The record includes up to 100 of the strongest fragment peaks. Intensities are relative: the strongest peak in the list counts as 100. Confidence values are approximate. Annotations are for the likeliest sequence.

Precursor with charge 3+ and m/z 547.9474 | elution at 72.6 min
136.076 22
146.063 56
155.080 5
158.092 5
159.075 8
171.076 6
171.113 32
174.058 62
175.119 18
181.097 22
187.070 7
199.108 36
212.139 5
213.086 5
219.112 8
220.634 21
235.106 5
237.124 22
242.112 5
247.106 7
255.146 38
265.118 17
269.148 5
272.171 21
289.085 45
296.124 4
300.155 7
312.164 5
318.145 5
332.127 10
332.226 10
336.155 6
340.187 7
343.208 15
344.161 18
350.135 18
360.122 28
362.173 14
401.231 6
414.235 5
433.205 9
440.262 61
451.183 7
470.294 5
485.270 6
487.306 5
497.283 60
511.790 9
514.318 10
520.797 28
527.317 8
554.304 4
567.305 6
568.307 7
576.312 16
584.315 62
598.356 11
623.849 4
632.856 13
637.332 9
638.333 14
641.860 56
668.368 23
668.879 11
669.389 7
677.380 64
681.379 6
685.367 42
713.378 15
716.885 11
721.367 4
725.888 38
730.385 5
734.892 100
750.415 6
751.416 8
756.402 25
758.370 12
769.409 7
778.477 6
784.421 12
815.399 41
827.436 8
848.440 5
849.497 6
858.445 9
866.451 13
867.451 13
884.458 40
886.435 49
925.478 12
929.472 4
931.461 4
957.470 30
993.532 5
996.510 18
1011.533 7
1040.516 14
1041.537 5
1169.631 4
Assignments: 146.063 -> a1, 155.080 -> internal GP, 158.092 -> y1-NH3, 159.075 -> internal DA-CO, 171.113 -> internal AV, 174.058 -> b1, 175.119 -> y1, 187.070 -> internal DA, 220.634 -> y4 2+, 242.112 -> internal SGP, 255.146 -> y2-NH3, 272.171 -> y2, 289.085 -> b2, 300.155 -> internal DAL, 332.127 -> a3, 343.208 -> y3, 360.122 -> b3, 440.262 -> y4, 497.283 -> y5, 511.790 -> y11-H2O 2+, 520.797 -> y11 2+, 576.312 -> y12-H2O 2+, 584.315 -> y6, 632.856 -> y13-H2O 2+, 641.860 -> y13 2+, 668.368 -> y14-H2O 2+, 677.380 -> y14 2+, 685.367 -> y7, 725.888 -> y15-H2O 2+, 734.892 -> y15 2+, 929.472 -> a9, 957.470 -> b9, 1040.516 -> b10-H2O, 1169.631 -> y12
Sequence: (+42.01)-MDALEKGAVTSGPAPR
Certainty: 0.98
Elemental formula: C69H116N20O24S
Monoisotopic mass: 1640.8192 Da
Error: +0.7 ppm
Protein match: N-acylneuraminate cytidylyltransferase (Cmas, Q99KK2)
Position in protein: 1-16
Protein's organism: Mus musculus
Measured neutral mass: 1640.820 Da

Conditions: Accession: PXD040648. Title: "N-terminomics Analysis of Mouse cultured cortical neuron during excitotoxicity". Sample: Mus musculus. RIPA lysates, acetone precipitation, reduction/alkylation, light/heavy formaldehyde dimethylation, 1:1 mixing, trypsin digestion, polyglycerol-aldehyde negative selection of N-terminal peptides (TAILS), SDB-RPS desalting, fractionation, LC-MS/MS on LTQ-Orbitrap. The sample: strain: C57BL/6; material: primary cortical neurons (embryonic, 7 days in vitro); medium: neurobasal medium with B27; extract: N-terminal peptide enrichment (TAILS); fraction: fraction 1. The digesting enzyme was trypsin. Note that the data were acquired on LTQ Orbitrap with HCD fragmentation.